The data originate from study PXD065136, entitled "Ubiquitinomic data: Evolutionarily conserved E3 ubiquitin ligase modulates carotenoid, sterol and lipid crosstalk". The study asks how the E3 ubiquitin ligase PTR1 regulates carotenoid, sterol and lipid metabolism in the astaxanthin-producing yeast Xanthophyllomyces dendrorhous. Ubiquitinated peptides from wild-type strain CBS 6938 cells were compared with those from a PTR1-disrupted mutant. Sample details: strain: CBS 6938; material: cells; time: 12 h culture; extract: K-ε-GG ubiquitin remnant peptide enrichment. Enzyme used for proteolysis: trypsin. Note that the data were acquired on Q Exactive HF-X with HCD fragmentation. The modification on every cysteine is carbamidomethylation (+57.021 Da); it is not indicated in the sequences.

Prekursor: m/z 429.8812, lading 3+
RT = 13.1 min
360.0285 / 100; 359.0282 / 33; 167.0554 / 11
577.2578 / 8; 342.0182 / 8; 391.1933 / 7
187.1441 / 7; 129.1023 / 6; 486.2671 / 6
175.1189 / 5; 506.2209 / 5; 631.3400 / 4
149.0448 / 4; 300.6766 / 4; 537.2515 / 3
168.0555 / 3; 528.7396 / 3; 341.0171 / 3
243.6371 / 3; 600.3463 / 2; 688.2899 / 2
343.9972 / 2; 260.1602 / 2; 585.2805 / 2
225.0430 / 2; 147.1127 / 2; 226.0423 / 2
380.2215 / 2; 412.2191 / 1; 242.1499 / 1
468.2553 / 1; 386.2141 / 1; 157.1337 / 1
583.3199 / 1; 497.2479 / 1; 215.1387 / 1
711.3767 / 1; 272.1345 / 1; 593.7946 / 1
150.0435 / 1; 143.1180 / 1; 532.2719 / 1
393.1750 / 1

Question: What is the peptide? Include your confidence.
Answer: TLRDPQADSER, firm, 99%

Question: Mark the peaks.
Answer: 175.1189 [y1]; 187.1441 [a2]; 215.1387 [b2]; 243.6371 [b4++]; 391.1933 [y3]; 393.1750 [y7-NH3++]; 468.2553 [b4-H2O]; 486.2671 [b4]; 497.2479 [int. RDPQ]; 506.2209 [y4]; 528.7396 [y9-NH3++]; 537.2515 [y9++]; 577.2578 [y5]; 583.3199 [b5]; 585.2805 [y10-NH3++]; 593.7946 [y10++]; 688.2899 [y6-NH3]; 711.3767 [b6]

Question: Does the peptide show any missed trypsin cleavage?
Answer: The count is 1, after R3.

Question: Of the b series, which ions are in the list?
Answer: b2, b4, b5 and b6.